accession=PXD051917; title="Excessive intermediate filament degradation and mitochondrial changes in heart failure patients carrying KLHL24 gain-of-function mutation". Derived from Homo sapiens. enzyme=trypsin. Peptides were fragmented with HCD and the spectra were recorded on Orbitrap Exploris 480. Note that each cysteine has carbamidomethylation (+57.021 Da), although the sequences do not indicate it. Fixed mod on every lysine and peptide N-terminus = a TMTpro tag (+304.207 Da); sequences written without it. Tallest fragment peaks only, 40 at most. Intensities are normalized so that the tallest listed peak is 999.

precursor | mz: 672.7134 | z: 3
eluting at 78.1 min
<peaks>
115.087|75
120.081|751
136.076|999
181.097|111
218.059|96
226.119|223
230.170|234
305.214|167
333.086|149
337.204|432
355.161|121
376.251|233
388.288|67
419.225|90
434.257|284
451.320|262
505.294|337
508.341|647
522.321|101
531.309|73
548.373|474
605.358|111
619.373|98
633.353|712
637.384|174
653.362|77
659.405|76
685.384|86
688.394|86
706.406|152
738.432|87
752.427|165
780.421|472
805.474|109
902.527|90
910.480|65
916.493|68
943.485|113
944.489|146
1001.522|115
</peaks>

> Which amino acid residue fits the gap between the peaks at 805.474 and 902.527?
Between the peaks lies a gap of 97.053, matching proline (P), for which the residue mass is 97.053.

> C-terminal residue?
K (lysine).

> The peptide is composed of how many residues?
Residues: 14.

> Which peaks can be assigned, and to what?
cleaved tag 305.214, b1 434.257, y1 451.320, b2 531.309, y2 548.373, y3-18 659.405, b4 685.384, y4 805.474, y5 902.527, b8 1001.522

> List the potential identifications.
EPPGSTAGLPQEPK
How sure: very strong